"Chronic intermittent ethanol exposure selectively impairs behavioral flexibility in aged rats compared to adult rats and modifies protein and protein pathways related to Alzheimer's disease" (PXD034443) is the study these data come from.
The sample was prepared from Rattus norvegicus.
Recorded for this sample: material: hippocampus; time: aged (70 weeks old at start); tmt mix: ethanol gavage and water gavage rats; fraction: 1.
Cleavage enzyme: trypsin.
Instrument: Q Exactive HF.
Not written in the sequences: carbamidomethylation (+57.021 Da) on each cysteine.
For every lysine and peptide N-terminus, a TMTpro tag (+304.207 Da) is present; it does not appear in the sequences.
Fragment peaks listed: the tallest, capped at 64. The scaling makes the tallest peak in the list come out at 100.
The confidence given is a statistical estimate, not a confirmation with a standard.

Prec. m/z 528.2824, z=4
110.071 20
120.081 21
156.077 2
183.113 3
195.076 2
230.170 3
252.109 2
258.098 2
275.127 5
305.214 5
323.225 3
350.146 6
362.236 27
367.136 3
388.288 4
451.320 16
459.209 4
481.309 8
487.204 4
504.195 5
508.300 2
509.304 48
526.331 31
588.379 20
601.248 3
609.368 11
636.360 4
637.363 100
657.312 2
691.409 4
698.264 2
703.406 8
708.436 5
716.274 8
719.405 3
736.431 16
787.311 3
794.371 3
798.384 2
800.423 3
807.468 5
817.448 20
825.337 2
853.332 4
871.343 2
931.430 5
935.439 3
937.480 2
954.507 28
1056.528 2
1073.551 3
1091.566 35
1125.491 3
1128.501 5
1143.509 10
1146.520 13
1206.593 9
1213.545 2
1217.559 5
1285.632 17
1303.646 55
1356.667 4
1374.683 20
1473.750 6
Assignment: GFQVAPDHHNDHK (confidence 99%)
Modified residues: only the fixed ones; Precursor mass error: +0.2 ppm; Intensity explained: 81%; Cleavages seen: 12 of 12; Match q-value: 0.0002; Organism: Rattus norvegicus; Measured neutral mass: 2109.100 Da
Fragment matches:
110.071 20 immonium H
120.081 21 immonium F
156.077 2 unknown
183.113 3 unknown
195.076 2 unknown
230.170 3 unknown
252.109 2 int(HN)
258.098 2 unknown
275.127 5 int(HH)
305.214 5 tag ion
323.225 3 unknown
350.146 6 int(PDH)
362.236 27 b1
367.136 3 int(HND)
388.288 4 unknown
451.320 16 y1
459.209 4 unknown
481.309 8 a2
487.204 4 int(PDHH)
504.195 5 int(DHHN)
508.300 2 unknown
509.304 48 b2
526.331 31 unknown
588.379 20 y2
601.248 3 int(PDHHN)
609.368 11 a3
636.360 4 unknown
637.363 100 b3
657.312 2 unknown
691.409 4 unknown
698.264 2 unknown
703.406 8 y3
708.436 5 a4
716.274 8 int(PDHHND)
719.405 3 b4-NH3
736.431 16 b4
787.311 3 unknown
794.371 3 unknown
798.384 2 unknown
800.423 3 y4-NH3
807.468 5 b5
817.448 20 y4
825.337 2 unknown
853.332 4 unknown
871.343 2 unknown
931.430 5 unknown
935.439 3 unknown
937.480 2 y5-NH3
954.507 28 y5
1056.528 2 unknown
1073.551 3 y6-H2O
1091.566 35 y6
1125.491 3 unknown
1128.501 5 unknown
1143.509 10 unknown
1146.520 13 unknown
1206.593 9 y7
1213.545 2 unknown
1217.559 5 unknown
1285.632 17 y8-H2O
1303.646 55 y8
1356.667 4 y9-H2O
1374.683 20 y9
1473.750 6 y10